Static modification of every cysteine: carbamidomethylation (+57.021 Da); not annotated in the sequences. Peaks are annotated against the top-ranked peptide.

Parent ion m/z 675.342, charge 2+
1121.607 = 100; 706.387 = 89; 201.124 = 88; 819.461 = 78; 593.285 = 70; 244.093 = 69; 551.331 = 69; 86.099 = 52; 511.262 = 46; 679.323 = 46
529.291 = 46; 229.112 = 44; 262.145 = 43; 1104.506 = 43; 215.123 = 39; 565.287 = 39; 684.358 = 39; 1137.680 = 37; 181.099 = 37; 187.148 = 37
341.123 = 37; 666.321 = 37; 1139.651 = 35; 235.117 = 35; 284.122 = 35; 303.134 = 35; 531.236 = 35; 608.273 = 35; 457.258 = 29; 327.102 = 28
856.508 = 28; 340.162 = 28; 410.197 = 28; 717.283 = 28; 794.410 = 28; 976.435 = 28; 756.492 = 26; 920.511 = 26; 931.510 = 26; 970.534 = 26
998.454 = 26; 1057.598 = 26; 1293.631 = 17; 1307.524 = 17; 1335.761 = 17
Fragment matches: y2+ 262.145 | y5+ 593.285 | y6+ 706.387 | y7+ 819.461 | y8+ 920.511 | y10+ 1121.607 | b5+ 531.236 | y8-CH4SO+ 856.508 | a2+ 201.124 | imm(L/I) 86.099
Sequence: DISNTLIM[Oxidation]LADK 99%
Elemental formula: C57H100N14O21S | Share of listed intensity explained: 33% | Bonds covered: 6 of 11 | Species: Homo sapiens | Observed mass: 1348.669 Da | Residues whose order the peaks leave open: D1-I2, S3-N4, M8-A10, D11-K12

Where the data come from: Organism(s): Homo sapiens. Recorded for this sample: strain: 201B7 induced pluripotent stem cell line (passage 32); material: cell lysate tryptic digest. Cleaved with trypsin. Acquisition was done on TripleTOF 5600.